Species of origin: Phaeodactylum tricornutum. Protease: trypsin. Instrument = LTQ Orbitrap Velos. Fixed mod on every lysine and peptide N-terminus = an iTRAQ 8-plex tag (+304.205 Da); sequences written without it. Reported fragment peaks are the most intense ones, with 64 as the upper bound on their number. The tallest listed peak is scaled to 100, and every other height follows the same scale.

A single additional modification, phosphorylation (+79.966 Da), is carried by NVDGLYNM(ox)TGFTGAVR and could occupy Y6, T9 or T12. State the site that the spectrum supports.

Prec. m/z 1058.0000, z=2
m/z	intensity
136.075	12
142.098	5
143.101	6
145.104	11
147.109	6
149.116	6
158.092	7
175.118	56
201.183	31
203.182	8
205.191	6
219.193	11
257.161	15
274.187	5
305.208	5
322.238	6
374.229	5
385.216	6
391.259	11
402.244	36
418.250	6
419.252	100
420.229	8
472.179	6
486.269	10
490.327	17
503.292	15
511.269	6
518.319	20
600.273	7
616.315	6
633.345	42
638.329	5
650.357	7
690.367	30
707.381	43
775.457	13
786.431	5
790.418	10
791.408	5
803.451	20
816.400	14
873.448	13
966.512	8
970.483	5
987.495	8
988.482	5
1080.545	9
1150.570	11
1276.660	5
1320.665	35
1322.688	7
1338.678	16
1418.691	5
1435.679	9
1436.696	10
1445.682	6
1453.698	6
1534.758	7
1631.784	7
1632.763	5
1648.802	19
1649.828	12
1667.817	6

The peptide is NVDGLYNM(ox)T(ph)GFTGAVR, with the modification on T9. Fits T9, not Y6: b6 at 966.512 and b7 at 1080.545. Judged by y5 at 503.292, y6 at 650.357 and y7 at 707.381, the fit is to T9 and not to T12.

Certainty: 99%
Peak annotations: 175.118 = y1; 274.187 = y2; 402.244 = y4; 503.292 = y5; 650.357 = y6; 707.381 = y7; 419.252 = b1; 518.319 = b2; 633.345 = b3; 690.367 = b4; 803.451 = b5; 966.512 = b6; 1080.545 = b7; 158.092 = y1-NH3; 257.161 = y2-NH3; 385.216 = y4-NH3; 486.269 = y5-NH3; 790.418 = y8-H3PO4; 616.315 = b3-NH3; 786.431 = b5-NH3; 391.259 = a1; 490.327 = a2; 775.457 = a5; 136.075 = immonium Y; 305.208 = intact tag